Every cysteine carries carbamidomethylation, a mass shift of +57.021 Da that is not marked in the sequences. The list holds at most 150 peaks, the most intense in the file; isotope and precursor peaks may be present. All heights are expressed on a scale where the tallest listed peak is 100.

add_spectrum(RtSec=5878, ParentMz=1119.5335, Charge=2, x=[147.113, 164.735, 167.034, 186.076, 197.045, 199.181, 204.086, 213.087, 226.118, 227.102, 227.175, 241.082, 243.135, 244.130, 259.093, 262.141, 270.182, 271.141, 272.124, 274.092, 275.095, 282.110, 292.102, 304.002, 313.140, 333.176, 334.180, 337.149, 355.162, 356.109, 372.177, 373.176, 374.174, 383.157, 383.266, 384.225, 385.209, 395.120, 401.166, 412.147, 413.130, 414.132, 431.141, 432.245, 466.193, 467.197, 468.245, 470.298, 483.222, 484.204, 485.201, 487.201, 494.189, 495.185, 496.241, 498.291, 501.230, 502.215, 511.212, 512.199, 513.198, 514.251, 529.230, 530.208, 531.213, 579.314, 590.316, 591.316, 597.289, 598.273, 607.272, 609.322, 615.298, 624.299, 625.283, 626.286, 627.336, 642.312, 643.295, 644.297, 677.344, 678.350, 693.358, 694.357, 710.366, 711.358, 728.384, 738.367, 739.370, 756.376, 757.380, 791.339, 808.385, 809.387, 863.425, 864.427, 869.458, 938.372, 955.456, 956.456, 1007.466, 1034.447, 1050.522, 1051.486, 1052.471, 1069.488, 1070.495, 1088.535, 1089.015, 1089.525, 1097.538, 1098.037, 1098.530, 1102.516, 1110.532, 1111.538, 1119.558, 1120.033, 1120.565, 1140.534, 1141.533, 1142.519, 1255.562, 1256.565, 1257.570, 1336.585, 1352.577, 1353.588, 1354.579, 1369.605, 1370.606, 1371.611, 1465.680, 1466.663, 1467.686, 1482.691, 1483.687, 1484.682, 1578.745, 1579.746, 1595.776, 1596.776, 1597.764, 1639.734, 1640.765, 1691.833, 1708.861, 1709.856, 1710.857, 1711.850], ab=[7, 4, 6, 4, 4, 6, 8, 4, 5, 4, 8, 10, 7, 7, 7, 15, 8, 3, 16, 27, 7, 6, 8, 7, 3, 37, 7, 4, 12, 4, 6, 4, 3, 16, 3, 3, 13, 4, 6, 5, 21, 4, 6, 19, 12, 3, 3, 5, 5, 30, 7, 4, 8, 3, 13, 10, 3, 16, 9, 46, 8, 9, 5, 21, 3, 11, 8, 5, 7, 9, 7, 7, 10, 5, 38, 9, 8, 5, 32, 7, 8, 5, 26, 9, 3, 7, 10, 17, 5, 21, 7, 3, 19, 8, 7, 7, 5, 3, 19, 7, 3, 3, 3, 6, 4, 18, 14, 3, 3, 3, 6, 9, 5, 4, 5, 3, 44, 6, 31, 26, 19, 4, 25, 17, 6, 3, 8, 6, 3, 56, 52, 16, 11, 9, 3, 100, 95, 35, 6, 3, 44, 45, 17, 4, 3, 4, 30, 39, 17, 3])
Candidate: EEN[Deamidated]GVLILNDANFDNFVADK
Est. probability: 99%
Formula: C98H148N24O36
Share of listed intensity explained: 68%
Cleavages seen: 17 of 19
Organism: Bos taurus
Fragment ions:
1482.691 y13
1483.687 y13 M+1
1369.605 y12
1370.606 y12 M+1
512.199 b5-H2O
1596.776 y14 M+1
1595.776 y14
1709.856 y15 M+1
625.283 b6-H2O
333.176 y3
1484.682 y13 M+2
643.295 b6
1708.861 y15
1140.534 y10
693.358 y6
1255.562 y11
530.208 b5
756.376 b7
413.130 b4-H2O
1141.533 y10 M+1
432.245 y4
808.385 y7
955.456 y8
1069.488 y9
1256.565 y11 M+1
1710.857 y15 M+2
738.367 b7-H2O
1371.611 y12 M+2
502.215 a5
272.124 int(N[Deamidated]GV)
262.141 y2
1070.495 y9 M+1
385.209 int(N[Deamidated]GVL)
579.314 y5
728.384 a7
615.298 a6
241.082 b2-H2O
694.357 y6 M+1
626.286 b6-H2O M+1
809.387 y7 M+1
513.198 b5-H2O M+1
227.175 int(LI)
270.182 int(GVL)
1352.577 y12-NH3
956.456 y8 M+1
147.113 y1
259.093 b2
644.297 b6 M+1
757.380 b7 M+1
334.180 y3 M+1
244.130 y2-H2O
431.141 b4
1353.588 y12-NH3 M+1
1578.745 y14-NH3
401.166 int(EN[Deamidated]GV)
1051.486 y9-H2O
199.181 int(LI-CO)
1257.570 y11 M+2
869.458 b8
739.370 b7-H2O M+1
1110.532 precursor-H2O++
1691.833 y15-NH3
414.132 b4-H2O M+1
1052.471 y9-NH3
356.109 b3-H2O
531.213 b5 M+1
1711.850 y15 M+3
1579.746 y14-NH3 M+1
383.266 int(GVLI)

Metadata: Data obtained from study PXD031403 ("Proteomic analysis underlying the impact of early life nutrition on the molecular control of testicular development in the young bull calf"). Species sampled: Bos taurus. The sample: material: testes parenchyma. Enzyme used for proteolysis: trypsin. Instrument: Q Exactive; fragmentation: HCD.